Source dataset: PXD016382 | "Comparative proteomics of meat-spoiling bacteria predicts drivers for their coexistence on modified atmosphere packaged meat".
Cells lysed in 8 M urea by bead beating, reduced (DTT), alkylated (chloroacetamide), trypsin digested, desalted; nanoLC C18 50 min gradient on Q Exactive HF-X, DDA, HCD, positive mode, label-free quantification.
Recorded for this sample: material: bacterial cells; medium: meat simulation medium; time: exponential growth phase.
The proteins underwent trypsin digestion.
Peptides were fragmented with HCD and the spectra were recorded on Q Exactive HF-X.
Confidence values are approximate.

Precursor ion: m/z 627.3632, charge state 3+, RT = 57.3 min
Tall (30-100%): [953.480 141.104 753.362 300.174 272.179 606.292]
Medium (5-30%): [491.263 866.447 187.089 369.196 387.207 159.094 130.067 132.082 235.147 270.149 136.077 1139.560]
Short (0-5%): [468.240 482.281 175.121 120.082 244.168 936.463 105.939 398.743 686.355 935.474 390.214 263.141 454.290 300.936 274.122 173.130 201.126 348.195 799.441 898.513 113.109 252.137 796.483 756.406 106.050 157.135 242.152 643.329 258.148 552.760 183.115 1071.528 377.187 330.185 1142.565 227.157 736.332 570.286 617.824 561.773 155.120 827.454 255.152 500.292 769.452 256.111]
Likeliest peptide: TPTKLDLLDSPGVLWPK
ID confidence: 60%
Observed mass: 1879.068 Da
Peak identities: 244.17 y2, 796.48 y7, 398.74 y7^2+, 769.45 b7, 491.26 y9-NH3^2+, 159.09 immonium W